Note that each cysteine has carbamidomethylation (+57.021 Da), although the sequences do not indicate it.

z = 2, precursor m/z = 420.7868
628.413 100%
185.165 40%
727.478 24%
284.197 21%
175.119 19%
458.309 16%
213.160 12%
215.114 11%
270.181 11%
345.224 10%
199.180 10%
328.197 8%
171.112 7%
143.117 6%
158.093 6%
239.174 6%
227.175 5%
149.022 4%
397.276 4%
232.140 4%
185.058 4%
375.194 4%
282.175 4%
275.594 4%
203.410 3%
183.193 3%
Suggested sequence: IVGLLIGR
Est. probability: 50%
Could also be: LVGLIIGR - 50%
I/L variants: identical fragment masses.
Observed mass: 839.559 Da
Peak identities under the best match: 143.117 -> internal-GL-CO; 158.093 -> y1-NH3; 171.112 -> internal-GL; 175.119 -> y1; 185.165 -> a2; 199.180 -> internal-LL-CO; 213.160 -> b2; 215.114 -> y2-NH3; 227.175 -> internal-LL; 232.140 -> y2; 270.181 -> b3; 284.197 -> internal-GLL; 328.197 -> y3-NH3; 345.224 -> y3; 458.309 -> y4; 628.413 -> y6; 727.478 -> y7

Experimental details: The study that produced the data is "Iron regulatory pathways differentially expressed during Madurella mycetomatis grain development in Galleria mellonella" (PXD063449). The sample material stems from Madurella mycetomatis. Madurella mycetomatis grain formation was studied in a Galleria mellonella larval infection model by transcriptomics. The sample: strain: MM55; material: mycelia; treatment: iron limitation; time: 7 days; medium: iron-deplete yeast nitrogen base with glucose and glutamine, pH 6.5; extract: SDS lysate, FASP tryptic digest. Cleaved with trypsin. For these measurements the instrument was Q Exactive and fragmentation was done by HCD.